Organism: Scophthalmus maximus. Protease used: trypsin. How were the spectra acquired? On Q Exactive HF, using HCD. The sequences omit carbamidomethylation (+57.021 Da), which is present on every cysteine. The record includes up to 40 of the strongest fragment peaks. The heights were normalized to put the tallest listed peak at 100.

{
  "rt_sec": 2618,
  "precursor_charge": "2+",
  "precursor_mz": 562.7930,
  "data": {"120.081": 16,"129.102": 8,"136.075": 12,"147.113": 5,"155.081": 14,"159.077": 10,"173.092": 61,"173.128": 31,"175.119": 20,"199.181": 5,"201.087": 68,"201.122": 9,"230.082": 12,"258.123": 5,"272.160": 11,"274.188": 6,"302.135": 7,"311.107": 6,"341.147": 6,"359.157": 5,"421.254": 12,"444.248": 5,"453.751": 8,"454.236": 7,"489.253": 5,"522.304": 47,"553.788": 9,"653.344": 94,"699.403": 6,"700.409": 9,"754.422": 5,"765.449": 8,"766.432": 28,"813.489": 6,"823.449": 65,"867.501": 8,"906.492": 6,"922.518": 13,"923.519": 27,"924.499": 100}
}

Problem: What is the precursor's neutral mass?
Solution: 1123.571 Da [(m/z − 1.00728) × 2].

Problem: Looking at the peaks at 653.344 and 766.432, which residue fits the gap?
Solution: A residue mass of 113.084, that of leucine or isoleucine (L/I), matches the observed gap of 113.088.

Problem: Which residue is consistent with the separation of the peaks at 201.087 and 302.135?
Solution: The gap amounts to 101.048; the matching residue is threonine (T) at residue mass 101.048.

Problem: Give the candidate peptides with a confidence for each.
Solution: AETGLMTFVR (secure, 99%)

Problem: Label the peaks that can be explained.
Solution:
120.081,immonium F
159.077,int(TG)
173.092,a2
175.119,y1
201.087,b2
272.160,int(TGL)
274.188,y2
302.135,b3
341.147,b4-H2O
359.157,b4
421.254,y3
453.751,y8-H2O²⁺
522.304,y4
553.788,p-H2O²⁺
653.344,y5
766.432,y6
823.449,y7
906.492,y8-H2O
924.499,y8

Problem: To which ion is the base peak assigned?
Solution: m/z 924.499 is assigned as y8, that is, the last 8 residues (TGLMTFVR), charge 1+.